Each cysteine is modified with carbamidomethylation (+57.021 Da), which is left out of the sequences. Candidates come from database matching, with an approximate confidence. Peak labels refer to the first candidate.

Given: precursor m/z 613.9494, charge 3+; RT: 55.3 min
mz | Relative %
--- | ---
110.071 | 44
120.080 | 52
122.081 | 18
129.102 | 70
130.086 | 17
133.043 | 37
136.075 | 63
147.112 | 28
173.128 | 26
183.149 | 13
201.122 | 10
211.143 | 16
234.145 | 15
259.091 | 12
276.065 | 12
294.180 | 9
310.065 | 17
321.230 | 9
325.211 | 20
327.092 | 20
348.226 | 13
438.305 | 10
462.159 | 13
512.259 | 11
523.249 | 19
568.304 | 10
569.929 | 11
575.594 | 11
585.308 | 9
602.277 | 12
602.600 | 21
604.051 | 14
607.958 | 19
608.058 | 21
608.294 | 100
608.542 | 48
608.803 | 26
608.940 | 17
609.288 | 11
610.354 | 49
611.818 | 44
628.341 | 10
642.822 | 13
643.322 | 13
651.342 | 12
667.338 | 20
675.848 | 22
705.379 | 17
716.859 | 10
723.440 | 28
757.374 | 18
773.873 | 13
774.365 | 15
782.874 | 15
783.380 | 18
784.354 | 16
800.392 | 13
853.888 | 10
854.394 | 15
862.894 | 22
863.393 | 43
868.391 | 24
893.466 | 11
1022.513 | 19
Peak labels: y1+ 147.112 | y2+ 294.180 | y4+ 523.249 | y5+ 651.342 | y7+ 893.466 | y8+ 1022.513 | y9++ 568.304 | y10++ 611.818 | y11++ 675.848 | y12++ 757.374 | y14++ 863.393 | b3+ 327.092 | y1-H2O+ 129.102 | y1-NH3+ 130.086 | y11-NH3++ 667.338 | y14-H2O++ 854.394 | b3-NH3+ 310.065 | imm F 120.080 | imm Y 136.075
First choice: NN(-17.03)DYQSIEELKDNFK
Confidence: toss-up, 50%
Alternatives: N(-17.03)NDYQSIEELKDNFK [long shot, 25%]; something unlisted [long shot, 25%]
The fragments leave the site open.
Precursor neutral mass: 1838.826 Da

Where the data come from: Species sampled: Homo sapiens. Sample conditions: strain: Expi293F; material: purified recombinant PBAF complex bound to acetylated nucleosome; treatment: DSS cross-linking with ADP-BeF3. Digestion enzyme: trypsin. Mass spectrometer Q Exactive, fragmentation HCD.